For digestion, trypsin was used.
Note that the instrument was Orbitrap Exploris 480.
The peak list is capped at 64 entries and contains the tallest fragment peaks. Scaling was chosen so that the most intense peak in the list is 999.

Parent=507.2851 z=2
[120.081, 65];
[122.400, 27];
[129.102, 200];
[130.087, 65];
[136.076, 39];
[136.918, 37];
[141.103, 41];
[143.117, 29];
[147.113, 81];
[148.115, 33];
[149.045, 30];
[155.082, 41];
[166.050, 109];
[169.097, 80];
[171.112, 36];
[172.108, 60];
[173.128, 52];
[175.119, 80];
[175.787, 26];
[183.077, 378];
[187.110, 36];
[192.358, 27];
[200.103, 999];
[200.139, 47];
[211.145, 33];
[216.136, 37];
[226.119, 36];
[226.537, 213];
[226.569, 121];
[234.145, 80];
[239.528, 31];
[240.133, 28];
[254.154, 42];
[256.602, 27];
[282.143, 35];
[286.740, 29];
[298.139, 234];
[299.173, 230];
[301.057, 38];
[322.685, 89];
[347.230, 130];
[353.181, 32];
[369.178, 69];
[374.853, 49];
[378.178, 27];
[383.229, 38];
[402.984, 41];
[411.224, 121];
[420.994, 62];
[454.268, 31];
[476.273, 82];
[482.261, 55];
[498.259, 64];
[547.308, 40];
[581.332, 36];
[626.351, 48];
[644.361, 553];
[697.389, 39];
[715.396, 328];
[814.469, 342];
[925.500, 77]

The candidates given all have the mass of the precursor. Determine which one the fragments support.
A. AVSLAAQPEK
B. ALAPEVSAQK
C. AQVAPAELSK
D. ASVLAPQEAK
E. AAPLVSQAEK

The answer is C.

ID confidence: almost certain, 99%
Peak labels:
ion	m/z
y1-H2O	129.102
y1-NH3	130.087
internal AP-CO	141.103
internal VA-CO	143.117
y1	147.113
internal AP	169.097
internal VA	171.112
a2	172.108
b2-NH3	183.077
b2	200.103
y2-H2O	216.136
y2	234.145
internal APA	240.133
b3-NH3	282.143
internal PAE	298.139
b3	299.173
y6²⁺	322.685
y3	347.230
b4-NH3	353.181
internal APAE	369.178
internal PAEL	411.224
y4	476.273
internal PAELS	498.259
y5	547.308
y6-H2O	626.351
y6	644.361
y7-H2O	697.389
y7	715.396
y8	814.469
y9-NH3	925.500